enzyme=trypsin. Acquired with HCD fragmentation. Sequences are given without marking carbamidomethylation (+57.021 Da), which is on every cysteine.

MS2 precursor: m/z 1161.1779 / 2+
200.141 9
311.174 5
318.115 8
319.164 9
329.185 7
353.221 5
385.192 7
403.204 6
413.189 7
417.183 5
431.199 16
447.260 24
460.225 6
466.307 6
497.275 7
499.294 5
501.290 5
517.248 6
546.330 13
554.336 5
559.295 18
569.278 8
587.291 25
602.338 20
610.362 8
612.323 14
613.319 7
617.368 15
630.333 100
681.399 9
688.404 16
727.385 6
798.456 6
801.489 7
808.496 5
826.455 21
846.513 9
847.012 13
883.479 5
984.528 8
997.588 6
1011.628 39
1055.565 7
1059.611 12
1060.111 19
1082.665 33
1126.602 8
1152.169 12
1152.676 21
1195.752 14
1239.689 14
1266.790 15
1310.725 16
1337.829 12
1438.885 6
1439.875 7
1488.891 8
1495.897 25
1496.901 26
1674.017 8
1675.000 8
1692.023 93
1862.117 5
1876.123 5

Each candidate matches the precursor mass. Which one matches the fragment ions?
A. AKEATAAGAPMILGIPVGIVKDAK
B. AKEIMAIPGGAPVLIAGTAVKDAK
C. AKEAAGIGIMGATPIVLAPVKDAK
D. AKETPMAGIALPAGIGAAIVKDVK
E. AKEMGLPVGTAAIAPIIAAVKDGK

E, namely AKEMGLPVGTAAIAPIIAAVKDGK.

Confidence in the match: very high, 99%
Fragment matches: b6+ 630.333, y18+ 1692.023, y10+ 1011.628, y11+ 1082.665, y16+ isotope 1496.901, y16+ 1495.897, y4+ 447.260, p-H2O++ isotope 1152.676, b8+ 826.455, a6+ 602.338, b22++ isotope 1060.111, int EMGL 431.199, y7+ 688.404, b14+ 1310.725, y13+ 1266.790, y6+ 617.368, b13+ 1239.689, b6-H2O+ 612.323, y12+ 1195.752, y5+ 546.330, y18++ isotope 847.012, p-H2O++ 1152.169, y14+ 1337.829, b22++ 1059.611, y3+ 319.164, y18++ 846.513, b2+ 200.141, y18-H2O+ 1674.017, b12+ 1126.602, int EMG 318.115, b10+ 984.528, y18-NH3+ 1675.000, b3+ 329.185, y8+ 801.489, int PVGTAA 497.275, b11+ 1055.565, a8+ 798.456, y15+ 1438.885, b4+ 460.225, int PIIAA 466.307, b5+ 517.248, b7+ 727.385, b9+ 883.479, b3-H2O+ 311.174, int AIAP 353.221, y20+ 1862.117